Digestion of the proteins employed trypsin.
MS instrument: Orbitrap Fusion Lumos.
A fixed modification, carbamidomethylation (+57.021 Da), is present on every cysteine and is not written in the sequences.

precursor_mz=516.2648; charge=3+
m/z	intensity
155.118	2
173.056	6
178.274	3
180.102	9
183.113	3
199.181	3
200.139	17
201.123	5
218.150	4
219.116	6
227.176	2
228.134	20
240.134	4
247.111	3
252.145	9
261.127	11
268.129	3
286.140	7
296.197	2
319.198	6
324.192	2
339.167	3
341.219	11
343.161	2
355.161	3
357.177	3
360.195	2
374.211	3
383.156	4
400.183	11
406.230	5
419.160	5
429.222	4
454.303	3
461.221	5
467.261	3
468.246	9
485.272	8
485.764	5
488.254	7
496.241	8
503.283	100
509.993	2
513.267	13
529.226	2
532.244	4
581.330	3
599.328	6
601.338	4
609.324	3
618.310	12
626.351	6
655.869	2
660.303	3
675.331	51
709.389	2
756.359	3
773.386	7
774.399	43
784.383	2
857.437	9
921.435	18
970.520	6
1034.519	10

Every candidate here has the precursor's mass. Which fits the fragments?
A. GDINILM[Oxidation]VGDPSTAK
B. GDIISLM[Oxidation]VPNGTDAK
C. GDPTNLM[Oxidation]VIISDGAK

A
Match counts for b and y ions: 17 for A, 3 for B and 2 for C.

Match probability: 99%
Fragment matches: 218.150 y2, 319.198 y3, 406.230 y4, 503.283 y5, 252.145 y5²⁺, 618.310 y6, 675.331 y7, 774.399 y8, 921.435 y9, 461.221 y9²⁺, 1034.519 y10, 173.056 b2, 286.140 b3, 400.183 b4, 513.267 b5, 626.351 b6, 773.386 b7, 200.139 y2-H2O, 201.123 y2-NH3, 485.272 y5-H2O, 857.437 y9-CH4SO, 429.222 y9-CH4SO²⁺, 970.520 y10-CH4SO, 268.129 b3-H2O, 383.156 b4-NH3, 496.241 b5-NH3, 609.324 b6-NH3, 709.389 b7-CH4SO, 756.359 b7-NH3, 199.181 IL-CO internal, 219.116 M[Oxidation]V-CO internal, 227.176 IL internal, 228.134 IN internal, 247.111 M[Oxidation]V internal, 261.127 LM[Oxidation] internal, 341.219 INI internal, 343.161 DIN internal, 357.177 PSTA internal, 360.195 LM[Oxidation]V internal, 374.211 ILM[Oxidation] internal, 419.160 M[Oxidation]VGD internal, 454.303 INIL internal, 488.254 NILM[Oxidation] internal